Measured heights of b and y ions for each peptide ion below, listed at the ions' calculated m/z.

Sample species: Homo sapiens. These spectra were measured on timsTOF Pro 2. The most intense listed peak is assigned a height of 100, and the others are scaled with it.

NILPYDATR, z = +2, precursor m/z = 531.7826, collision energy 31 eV
228.134   24 "b2"
347.204   34 "y3"
462.231   19 "y4"
625.294   19 "y5"
722.347   100 "y6"
835.431   31 "y7"

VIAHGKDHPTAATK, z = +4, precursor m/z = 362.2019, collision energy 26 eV
248.160   82 "y2"
319.198   56 "y3"
390.235   61 "y4"
420.714   55 "y8^2"
429.733   71 "b8^2"
491.282   14 "y5"
513.272   75 "y10^2"
581.802   66 "y11^2"
588.335   100 "y6"
617.320   62 "y12^2"
725.394   35 "y7"
1025.537   45 "y10"

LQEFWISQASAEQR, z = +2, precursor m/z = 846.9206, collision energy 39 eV
242.150   70 "b2"
371.193   53 "b3"
432.220   39 "y3"
503.257   55 "y4"
518.261   38 "b4"
590.289   59 "y5"
661.326   37 "y6"
704.340   100 "b5"
789.385   37 "y7"
817.424   49 "b6"
876.417   56 "y8"
904.456   34 "b7"
989.501   33 "y9"
1032.515   42 "b8"
1103.552   25 "b9"
1175.580   28 "y10"
1451.691   20 "y12"

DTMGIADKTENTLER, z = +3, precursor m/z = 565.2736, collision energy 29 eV
304.162   22 "y2"
405.144   24 "b4"
495.764   6 "y8^2"
518.228   21 "b5"
518.293   23 "y4"
553.278   29 "y9^2"
588.796   22 "y10^2"
589.265   24 "b6"
632.336   20 "y5"
645.338   29 "y11^2"
673.849   100 "y12^2"
704.292   18 "b7"
739.369   52 "y13^2"
761.379   16 "y6"
789.893   20 "y14^2"
862.427   23 "y7"
990.521   8 "y8"
1176.585   8 "y10"

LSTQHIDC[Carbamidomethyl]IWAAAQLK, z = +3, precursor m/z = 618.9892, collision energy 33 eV
567.289   33 "b5"
601.367   29 "y6"
680.373   46 "b6"
787.446   53 "y7"
795.400   100 "b7"
955.430   13 "b8"

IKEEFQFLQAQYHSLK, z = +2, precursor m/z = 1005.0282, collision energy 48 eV
347.229   100 "y3"
484.288   50 "y4"
647.340   46 "b5"
775.410   23 "y6"
846.447   18 "y7"
974.505   35 "y8"

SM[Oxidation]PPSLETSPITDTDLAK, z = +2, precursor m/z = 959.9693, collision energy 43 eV
446.261   51 "y4"
516.212   38 "b5"
547.309   68 "y5"
629.296   72 "b6"
758.339   87 "b7"
859.387   54 "b8"
946.419   62 "b9"
973.520   100 "y9"
1060.552   49 "y10"

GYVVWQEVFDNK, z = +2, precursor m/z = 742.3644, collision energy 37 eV
221.092   55 "b2"
261.156   27 "y2"
320.160   100 "b3"
376.183   33 "y3"
419.229   44 "b4"
523.251   65 "y4"
605.308   48 "b5"
622.320   60 "y5"
751.362   39 "y6"
862.409   42 "b7"
879.421   37 "y7"
961.478   29 "b8"
1065.500   73 "y8"
1108.546   21 "b9"
1164.568   30 "y9"
1263.637   14 "y10"